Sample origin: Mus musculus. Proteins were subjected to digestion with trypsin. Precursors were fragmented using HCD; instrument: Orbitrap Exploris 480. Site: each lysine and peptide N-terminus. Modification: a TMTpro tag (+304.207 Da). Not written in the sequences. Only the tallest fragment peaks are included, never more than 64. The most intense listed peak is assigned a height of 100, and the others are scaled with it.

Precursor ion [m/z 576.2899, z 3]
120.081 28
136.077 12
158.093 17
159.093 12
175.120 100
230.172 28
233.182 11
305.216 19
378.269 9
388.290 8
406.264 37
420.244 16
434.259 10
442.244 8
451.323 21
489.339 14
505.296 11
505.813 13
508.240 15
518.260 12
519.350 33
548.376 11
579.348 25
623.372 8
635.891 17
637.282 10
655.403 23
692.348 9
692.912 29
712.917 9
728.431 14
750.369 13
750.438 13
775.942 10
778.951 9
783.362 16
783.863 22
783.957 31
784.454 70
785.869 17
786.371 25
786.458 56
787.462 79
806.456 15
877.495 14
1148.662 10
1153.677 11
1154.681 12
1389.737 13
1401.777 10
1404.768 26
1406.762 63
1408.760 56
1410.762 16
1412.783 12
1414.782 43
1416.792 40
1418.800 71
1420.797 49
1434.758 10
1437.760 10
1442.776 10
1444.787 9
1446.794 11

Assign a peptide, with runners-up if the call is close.
EEEERLEAMMR
Probability: 99%

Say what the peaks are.
ion	m/z
y1	175.120
a1	406.264
tag ion	305.216
y1-NH3	158.093
y4	508.240
y6	750.369
y8++	518.260
y5	637.282
b1	434.259
b3	692.348

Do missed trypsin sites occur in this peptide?
1: after R5.